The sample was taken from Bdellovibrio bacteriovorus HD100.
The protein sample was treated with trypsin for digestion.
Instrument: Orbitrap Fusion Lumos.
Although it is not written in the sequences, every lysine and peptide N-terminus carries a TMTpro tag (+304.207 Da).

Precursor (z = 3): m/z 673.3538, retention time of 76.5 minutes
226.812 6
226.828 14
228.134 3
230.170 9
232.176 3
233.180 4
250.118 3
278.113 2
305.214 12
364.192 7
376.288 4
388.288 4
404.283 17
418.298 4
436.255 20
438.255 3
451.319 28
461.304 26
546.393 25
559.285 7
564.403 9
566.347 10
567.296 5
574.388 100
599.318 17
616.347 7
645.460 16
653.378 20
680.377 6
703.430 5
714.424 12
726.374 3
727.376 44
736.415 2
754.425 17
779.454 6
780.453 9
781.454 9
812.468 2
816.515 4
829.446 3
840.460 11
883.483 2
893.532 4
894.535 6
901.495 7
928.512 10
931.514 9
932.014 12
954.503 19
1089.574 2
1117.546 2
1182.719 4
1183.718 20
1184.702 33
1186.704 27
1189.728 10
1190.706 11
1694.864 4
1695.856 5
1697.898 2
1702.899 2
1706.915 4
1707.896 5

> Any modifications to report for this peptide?
No, none to report.

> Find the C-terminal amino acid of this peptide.
Lysine, written K.

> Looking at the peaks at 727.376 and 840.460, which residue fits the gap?
The spacing comes out at 113.084. That corresponds to leucine or isoleucine (L/I), residue mass 113.084.

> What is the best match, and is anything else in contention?
- MYQINYFTSDK - 99%

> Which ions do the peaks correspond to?
305.21  tag ion
436.26  b1
451.32  y1
566.35  y2
599.32  b2
653.38  y3
727.38  b3
736.42  y4-18
754.43  y4
812.47  a4
840.46  b4
883.48  y5-18
901.50  y5
954.50  b5
Apparently also in the isolation window: LVDAINQLR (2+, m/z 673.41): b4 703.43, y6 714.42, b5 816.52, y7 829.45